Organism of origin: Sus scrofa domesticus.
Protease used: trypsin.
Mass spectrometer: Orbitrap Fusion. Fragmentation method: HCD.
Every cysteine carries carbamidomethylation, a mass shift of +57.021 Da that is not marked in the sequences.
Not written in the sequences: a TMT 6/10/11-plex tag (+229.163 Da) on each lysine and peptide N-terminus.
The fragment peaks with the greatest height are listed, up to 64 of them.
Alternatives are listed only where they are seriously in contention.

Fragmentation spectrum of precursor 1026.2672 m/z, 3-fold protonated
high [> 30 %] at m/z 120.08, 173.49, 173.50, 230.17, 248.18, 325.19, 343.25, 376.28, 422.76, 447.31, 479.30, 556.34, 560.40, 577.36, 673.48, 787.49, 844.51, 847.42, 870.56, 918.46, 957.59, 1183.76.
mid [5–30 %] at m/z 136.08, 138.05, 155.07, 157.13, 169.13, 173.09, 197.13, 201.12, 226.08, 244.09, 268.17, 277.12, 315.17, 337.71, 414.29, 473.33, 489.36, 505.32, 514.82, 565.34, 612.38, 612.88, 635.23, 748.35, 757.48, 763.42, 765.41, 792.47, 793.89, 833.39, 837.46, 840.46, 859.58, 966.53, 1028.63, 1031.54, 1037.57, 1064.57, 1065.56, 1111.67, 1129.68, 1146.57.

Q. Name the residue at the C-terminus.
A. Lysine (K).

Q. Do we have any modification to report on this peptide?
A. No, there is none to report.

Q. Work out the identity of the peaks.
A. 376.28 y1 +K | 447.31 y2 +A | 560.40 y3 +I | 673.48 y4 +I | 859.58 y6 +SV | 1183.76 y9 +PVQ | 343.25 b1 +I | 414.29 b2 +A | 577.36 b3 +Y | 787.49 b5 +PL | 844.51 b6 +G | 957.59 b7 +L | 1028.63 b8 +A | 1129.68 b9 +T | 1111.67 b9-H2O | 268.17 PLG internal | 315.17 VQS internal | 325.19 PVQ internal | 136.08 imm(Y) | 230.17 tag ion

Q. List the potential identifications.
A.
1. IAYPLGLATIGATVCYPVQSVIIAK: 99%